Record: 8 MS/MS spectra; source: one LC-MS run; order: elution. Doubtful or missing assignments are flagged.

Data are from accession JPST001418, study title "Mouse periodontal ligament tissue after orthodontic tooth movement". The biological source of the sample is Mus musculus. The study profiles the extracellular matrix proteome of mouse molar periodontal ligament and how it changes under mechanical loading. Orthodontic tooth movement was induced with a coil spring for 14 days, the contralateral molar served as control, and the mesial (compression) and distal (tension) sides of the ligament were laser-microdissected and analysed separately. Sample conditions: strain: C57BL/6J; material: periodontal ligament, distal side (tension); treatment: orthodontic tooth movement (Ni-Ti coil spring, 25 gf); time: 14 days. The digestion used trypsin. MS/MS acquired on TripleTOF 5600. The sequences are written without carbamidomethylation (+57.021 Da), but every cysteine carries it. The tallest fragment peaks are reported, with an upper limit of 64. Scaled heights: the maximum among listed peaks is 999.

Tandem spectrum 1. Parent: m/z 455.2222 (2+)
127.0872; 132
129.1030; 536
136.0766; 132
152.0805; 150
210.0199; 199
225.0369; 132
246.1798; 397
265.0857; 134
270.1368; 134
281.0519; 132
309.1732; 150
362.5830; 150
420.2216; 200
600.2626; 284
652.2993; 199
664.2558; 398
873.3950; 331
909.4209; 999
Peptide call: KEM[Oxidation]SGDVK (90%)
Precursor neutral mass: 908.430 Da
Fragment assignments:
ion	m/z
y1-H2O+	129.1030
y2+	246.1798
b6-CH4SO+	600.2626
y6+	652.2993
b6+	664.2558

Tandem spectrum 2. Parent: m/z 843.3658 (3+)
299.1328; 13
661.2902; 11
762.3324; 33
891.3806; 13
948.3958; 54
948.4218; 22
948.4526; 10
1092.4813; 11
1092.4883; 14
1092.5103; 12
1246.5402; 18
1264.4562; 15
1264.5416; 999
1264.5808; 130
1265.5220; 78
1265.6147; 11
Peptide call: [Gln->pyro-Glu]-QDQSSHQGQREGQDQNSHWHR (35%)
Precursor neutral mass: 2527.076 Da
Fragment assignments:
ion	m/z
b12++	661.2902
b11-H2O+	1246.5402
b11+	1264.5416

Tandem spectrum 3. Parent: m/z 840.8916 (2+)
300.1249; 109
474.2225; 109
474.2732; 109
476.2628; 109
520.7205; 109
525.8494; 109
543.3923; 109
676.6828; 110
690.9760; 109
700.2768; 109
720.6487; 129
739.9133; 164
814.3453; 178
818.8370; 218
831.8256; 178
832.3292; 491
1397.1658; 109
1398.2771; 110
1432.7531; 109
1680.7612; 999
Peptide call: unidentified
Precursor neutral mass: 1679.769 Da

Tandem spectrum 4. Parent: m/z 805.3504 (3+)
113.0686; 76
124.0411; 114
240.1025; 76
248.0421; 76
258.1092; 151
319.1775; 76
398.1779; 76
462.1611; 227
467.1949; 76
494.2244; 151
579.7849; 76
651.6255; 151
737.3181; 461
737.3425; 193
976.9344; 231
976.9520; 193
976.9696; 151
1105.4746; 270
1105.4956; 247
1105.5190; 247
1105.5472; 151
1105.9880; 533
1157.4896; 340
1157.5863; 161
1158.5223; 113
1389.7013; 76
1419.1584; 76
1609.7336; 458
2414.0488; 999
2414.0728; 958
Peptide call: not identified
Precursor neutral mass: 2413.029 Da

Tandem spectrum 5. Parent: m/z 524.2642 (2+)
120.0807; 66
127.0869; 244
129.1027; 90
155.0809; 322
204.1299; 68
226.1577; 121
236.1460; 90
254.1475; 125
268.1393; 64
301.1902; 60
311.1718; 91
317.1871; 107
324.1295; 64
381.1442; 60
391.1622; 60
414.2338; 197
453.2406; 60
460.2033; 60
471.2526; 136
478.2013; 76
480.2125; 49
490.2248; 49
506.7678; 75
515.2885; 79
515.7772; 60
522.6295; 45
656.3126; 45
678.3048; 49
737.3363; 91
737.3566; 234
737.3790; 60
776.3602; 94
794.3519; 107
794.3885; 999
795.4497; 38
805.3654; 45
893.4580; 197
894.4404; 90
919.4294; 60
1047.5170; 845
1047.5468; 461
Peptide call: unidentified
Precursor neutral mass: 1046.514 Da

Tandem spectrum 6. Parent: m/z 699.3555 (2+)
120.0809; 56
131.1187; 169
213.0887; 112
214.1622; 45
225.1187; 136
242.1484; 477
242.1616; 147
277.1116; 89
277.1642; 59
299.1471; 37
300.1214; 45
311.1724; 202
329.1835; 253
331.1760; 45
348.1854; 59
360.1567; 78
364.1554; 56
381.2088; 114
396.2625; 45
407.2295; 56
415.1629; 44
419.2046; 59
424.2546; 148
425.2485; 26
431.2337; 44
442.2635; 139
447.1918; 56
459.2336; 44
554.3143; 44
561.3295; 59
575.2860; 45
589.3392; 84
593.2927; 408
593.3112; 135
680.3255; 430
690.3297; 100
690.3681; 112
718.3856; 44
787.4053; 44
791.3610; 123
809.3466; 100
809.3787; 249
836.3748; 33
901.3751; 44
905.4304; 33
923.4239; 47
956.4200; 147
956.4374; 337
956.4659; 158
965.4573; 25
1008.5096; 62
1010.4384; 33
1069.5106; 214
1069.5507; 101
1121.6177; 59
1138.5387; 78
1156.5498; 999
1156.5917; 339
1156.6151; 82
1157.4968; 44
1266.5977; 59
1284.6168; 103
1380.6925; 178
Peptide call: LQSLFESPDFSK (99%)
Precursor neutral mass: 1396.696 Da
Fragment assignments:
ion	m/z
imm(F)	120.0809
int. PD	213.0887
b2+	242.1484
int. SPD	300.1214
b3-H2O+	311.1724
b3+	329.1835
int. PDF	360.1567
y3+	381.2088
b4-H2O+	424.2546
b4+	442.2635
y5-H2O+	575.2860
b5+	589.3392
y5+	593.2927
y6+	680.3255
b6+	718.3856
b7-H2O+	787.4053
y7-H2O+	791.3610
y7+	809.3787
y8+	956.4374
y9+	1069.5106
y10-H2O+	1138.5387
y10+	1156.5498
y11-H2O+	1266.5977
y11+	1284.6168

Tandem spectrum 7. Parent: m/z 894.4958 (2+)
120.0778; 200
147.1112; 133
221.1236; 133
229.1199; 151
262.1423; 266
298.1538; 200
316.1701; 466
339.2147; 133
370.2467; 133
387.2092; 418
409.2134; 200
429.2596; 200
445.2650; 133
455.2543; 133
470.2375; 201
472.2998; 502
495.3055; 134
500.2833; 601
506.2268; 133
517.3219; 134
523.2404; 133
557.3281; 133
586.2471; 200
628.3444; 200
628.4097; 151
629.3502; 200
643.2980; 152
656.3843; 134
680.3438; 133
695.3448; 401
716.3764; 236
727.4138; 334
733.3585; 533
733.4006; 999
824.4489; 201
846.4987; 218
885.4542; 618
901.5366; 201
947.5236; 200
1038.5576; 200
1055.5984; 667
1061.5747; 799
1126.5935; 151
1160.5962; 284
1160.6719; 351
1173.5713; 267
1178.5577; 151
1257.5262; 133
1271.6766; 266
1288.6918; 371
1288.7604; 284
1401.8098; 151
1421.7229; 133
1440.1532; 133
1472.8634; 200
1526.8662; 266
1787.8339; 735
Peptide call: APFALQVNTLPLNFDK (99%)
Precursor neutral mass: 1786.977 Da
Fragment assignments:
ion	m/z
y1+	147.1112
y2+	262.1423
b3-H2O+	298.1538
b3+	316.1701
b4+	387.2092
y3+	409.2134
a5+	472.2998
b5+	500.2833
y4-NH3+	506.2268
b6+	628.3444
int. PFALQV	656.3843
y6-NH3+	716.3764
b7+	727.4138
y6+	733.4006
b8-NH3+	824.4489
y8+	947.5236
b10-NH3+	1038.5576
b10+	1055.5984
y9+	1061.5747
y11-NH3+	1271.6766
y11+	1288.6918
y12+	1401.8098
b14+	1526.8662

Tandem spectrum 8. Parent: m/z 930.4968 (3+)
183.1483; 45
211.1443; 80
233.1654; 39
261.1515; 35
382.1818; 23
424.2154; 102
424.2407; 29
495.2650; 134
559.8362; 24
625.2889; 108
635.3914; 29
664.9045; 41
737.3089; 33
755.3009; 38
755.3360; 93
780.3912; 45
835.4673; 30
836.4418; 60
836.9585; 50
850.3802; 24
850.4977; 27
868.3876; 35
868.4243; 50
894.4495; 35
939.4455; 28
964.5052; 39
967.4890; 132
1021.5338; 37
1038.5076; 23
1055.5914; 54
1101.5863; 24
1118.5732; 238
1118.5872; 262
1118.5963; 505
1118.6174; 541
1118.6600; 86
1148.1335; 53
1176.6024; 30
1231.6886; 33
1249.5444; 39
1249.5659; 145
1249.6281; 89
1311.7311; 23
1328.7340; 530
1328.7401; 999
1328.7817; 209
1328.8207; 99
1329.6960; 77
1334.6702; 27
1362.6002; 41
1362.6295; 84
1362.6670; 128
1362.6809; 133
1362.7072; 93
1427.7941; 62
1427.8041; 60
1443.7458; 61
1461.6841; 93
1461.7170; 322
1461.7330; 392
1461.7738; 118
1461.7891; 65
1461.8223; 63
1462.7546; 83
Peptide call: LFYAPTSGGPEELVPIPGNTNYAILR (99%)
Precursor neutral mass: 2788.469 Da
Fragment assignments:
ion	m/z
a2+	233.1654
b3+	424.2154
b4+	495.2650
y5+	635.3914
b7+	780.3912
y15++	835.4673
b9+	894.4495
y8+	964.5052
y9+	1021.5338
y10-NH3+	1101.5863
y10+	1118.5963
y11+	1231.6886
b12+	1249.5659
y12-NH3+	1311.7311
y12+	1328.7340
y25-H2O++	1329.6960
a13+	1334.6702
b13+	1362.6670
y13+	1427.8041
b14+	1461.7330